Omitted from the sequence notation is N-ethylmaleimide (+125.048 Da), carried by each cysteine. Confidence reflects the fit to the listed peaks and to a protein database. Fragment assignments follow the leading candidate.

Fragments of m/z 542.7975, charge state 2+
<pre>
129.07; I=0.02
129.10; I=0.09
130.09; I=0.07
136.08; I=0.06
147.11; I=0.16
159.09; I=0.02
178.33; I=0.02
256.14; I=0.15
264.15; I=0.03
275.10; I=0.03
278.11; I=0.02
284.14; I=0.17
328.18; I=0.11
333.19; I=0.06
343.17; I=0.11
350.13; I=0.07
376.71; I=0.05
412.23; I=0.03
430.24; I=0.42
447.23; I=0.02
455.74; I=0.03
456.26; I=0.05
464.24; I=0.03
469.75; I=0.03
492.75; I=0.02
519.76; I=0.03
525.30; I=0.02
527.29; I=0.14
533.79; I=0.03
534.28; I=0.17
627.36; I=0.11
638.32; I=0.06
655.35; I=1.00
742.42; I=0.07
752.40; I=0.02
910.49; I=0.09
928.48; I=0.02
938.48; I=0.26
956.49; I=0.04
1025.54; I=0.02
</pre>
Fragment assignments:
147.11 y1 +K
333.19 y2 +W
430.24 y3 +P
742.42 y6 +LAQ
928.48 y8 +AD
343.17 b3 +RAD
456.26 b4 +L
527.29 b5 +A
264.15 b5 2+
655.35 b6 +Q
328.18 b6 2+
752.40 b7 +P
376.71 b7 2+
938.48 b8 +W
469.75 b8 2+
129.10 y1-H2O
130.09 y1-NH3
455.74 y8-H2O 2+
638.32 b6-NH3
627.36 a6
910.49 a8
534.28 parent-NH3 2+
256.14 int PW-CO
284.14 int PW
159.09 immonium W
Peptide call: RADLAQPWK - 99%
Mods: none
Formula: C49H77N15O13
Theoretical neutral mass: 1083.5825 Da
Precursor mass error: -1.9 ppm
Bond coverage: 7 of 8
Observed mass: 1083.580 Da
Order not fixed by the main ion series: A2-D3

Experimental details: Species listed for the study: Yarrowia lipolytica and Rhodotorula toruloides. Experimental condition: strain: IFO0880; material: cells; method: label-free data-dependent acquisition, Orbitrap Fusion Lumos. Peptides were generated by digestion with trypsin. Fragmented by HCD.